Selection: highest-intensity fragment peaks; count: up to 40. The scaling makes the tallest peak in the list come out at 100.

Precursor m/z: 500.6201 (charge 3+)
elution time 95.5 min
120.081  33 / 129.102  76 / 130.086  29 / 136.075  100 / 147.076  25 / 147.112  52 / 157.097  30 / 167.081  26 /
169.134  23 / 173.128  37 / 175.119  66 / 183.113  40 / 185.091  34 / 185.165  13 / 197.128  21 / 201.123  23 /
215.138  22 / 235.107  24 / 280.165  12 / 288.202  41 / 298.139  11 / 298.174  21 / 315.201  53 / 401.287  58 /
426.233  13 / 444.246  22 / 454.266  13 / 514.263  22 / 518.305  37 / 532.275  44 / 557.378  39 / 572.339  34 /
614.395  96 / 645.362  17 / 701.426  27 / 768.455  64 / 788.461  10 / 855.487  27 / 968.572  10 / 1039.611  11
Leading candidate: PSLYALSPVKEPAK (high)
Modified residues: none | Molecular formula: C70H114N16O20 | Precursor mass error: -0.7 ppm | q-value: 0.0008 | Protein's organism: Mus musculus | Measured neutral mass: 1498.838 Da | Stretches of unproven order: P1-S2, P8-V9, P12-A13
Peaks accounted for: 129.102 [y1-H2O] | 130.086 [y1-NH3] | 136.075 [immonium Y] | 147.112 [y1] | 157.097 [a2] | 167.081 [b2-H2O] | 169.134 [int(PV-CO)] | 185.091 [b2] | 197.128 [int(PV)] | 201.123 [y2-NH3] | 235.107 [int(YA)] | 280.165 [b3-H2O] | 298.139 [int(EPA)] | 298.174 [b3] | 315.201 [y3] | 426.233 [y4-H2O] | 444.246 [y4] | 454.266 [int(PVKE)] | 514.263 [b5-H2O] | 532.275 [b5] | 572.339 [y5] | 645.362 [b6] | 768.455 [y7] | 855.487 [y8] | 968.572 [y9] | 1039.611 [y10]

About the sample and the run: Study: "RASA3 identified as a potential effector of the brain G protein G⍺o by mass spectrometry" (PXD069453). This one is from Mus musculus. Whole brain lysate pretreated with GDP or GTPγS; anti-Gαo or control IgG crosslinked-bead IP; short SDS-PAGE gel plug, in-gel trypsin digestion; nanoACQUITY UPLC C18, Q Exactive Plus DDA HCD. Proteolysis was carried out with trypsin. Instrument | Q Exactive Plus.